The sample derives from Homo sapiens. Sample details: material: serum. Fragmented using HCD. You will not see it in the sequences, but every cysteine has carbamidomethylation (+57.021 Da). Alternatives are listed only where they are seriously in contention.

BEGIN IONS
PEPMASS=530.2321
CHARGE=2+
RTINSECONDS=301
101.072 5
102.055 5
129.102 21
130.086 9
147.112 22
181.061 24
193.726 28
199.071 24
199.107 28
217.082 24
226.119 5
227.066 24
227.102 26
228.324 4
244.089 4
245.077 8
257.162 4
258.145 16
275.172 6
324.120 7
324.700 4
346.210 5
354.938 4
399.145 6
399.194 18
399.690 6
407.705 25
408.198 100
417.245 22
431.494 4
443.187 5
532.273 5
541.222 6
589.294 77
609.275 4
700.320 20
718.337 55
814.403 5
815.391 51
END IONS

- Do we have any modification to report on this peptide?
  Yes, record deamidation on Q4.

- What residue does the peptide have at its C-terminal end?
  K, lysine.

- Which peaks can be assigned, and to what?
  * 147.112 = y1
* 275.172 = y2
* 346.210 = y3
* 417.245 = y4
* 532.273 = y5
* 589.294 = y6
* 718.337 = y7
* 815.391 = y8
* 408.198 = y8++
* 245.077 = b2
* 129.102 = y1-H2O
* 130.086 = y1-NH3
* 257.162 = y2-H2O
* 258.145 = y2-NH3
* 700.320 = y7-H2O
* 399.194 = y8-H2O++
* 227.066 = b2-H2O
* 324.120 = b3-H2O
* 102.055 = a1
* 217.082 = a2
* 199.107 = int(PQ(+0.98)-CO)
* 227.102 = int(PQ(+0.98))
* 541.222 = int(PQ(+0.98)GDAA)
* 101.072 = Imm-Q

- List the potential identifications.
  EDPQ(+0.98)GDAAQK
P(correct): 99%